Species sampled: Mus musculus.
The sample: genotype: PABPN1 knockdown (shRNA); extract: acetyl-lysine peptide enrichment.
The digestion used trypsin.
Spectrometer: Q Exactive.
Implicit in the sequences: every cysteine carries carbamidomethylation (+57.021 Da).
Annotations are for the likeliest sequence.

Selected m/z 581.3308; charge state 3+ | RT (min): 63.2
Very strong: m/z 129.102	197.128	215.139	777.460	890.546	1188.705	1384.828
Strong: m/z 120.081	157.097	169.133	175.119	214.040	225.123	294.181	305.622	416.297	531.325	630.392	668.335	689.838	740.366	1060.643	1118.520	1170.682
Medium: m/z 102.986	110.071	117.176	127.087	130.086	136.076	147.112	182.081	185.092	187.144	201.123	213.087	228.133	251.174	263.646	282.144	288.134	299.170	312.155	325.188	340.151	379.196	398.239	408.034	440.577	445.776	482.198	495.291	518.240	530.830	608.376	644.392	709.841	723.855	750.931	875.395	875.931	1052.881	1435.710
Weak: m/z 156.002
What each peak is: 120.081 imm F, 169.133 PV-CO internal, 175.119 y1, 185.092 DP-CO internal, 197.128 PV internal, 213.087 DP internal, 215.139 a2, 225.123 b2-H2O, 228.133 VQ internal, 299.170 QK[+42.0106] internal, 312.155 DPV internal, 325.188 PVQ internal, 340.151 b3-H2O, 398.239 VQK[+42.0106] internal, 416.297 y3, 445.776 y7++, 495.291 PVQK[+42.0106] internal, 530.830 y8++, 531.325 y4, 608.376 PVQK[+42.0106]L internal, 630.392 y5, 644.392 y10++, 777.460 y6, 890.546 y7, 1060.643 y8, 1188.705 y9, 1384.828 y11
Best match: ELDPVQK[+42.0106]LFVDKIR
Match confidence: firm, 99%
Modified residues: acetylation on K7; Formula: C80H132N20O23; Theoretical neutral mass: 1740.9774 Da; Error: -3.9 ppm; Share of listed intensity explained: 60%; Bond coverage: 10 of 13; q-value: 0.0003; Order taken from the database: E1-D3, K12-I13